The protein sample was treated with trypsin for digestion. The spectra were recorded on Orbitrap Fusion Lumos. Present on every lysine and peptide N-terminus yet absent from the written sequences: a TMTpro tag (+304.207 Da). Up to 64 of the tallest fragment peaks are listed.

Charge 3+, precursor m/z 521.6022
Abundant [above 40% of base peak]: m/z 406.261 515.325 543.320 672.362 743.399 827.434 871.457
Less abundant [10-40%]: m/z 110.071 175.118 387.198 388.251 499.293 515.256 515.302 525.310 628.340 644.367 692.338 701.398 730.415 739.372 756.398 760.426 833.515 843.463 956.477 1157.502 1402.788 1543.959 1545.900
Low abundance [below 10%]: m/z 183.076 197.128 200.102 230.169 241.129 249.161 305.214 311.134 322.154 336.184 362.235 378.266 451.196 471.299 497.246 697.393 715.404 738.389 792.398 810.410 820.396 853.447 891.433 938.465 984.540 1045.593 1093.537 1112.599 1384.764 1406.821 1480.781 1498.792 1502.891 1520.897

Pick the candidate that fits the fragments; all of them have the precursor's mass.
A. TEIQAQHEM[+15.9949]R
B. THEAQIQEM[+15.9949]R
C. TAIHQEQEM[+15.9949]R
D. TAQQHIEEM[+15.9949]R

Answer: B
Count the b and y ions that match: 5 for A, 13 for B, 6 for C and 5 for D.

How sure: secure, 99%
Assignments:
| m/z | ion |
|---|---|
| 543.320 | b2 |
| 672.362 | b3 |
| 743.399 | b4 |
| 515.325 | a2 |
| 406.261 | b1 |
| 827.434 | y7-CH4SO |
| 871.457 | b5 |
| 628.340 | y5-CH4SO |
| 515.256 | y4-CH4SO |
| 110.071 | imm H |
| 756.398 | y6-CH4SO |
| 644.367 | a3 |
| 956.477 | y8-CH4SO |
| 175.118 | y1 |
| 692.338 | y5 |
| 525.310 | b2-H2O |
| 387.198 | y3-CH4SO |
| 843.463 | a5 |
| 891.433 | y7 |
| 1093.537 | y9-CH4SO |
| 322.154 | y2 |
| 820.396 | y6 |
| 984.540 | b6 |
| 451.196 | y3 |
| 378.266 | a1 |
| 200.102 | int(AQ) |
| 305.214 | cleaved tag |
| 853.447 | b5-H2O |
| 1112.599 | b7 |
| 715.404 | a4 |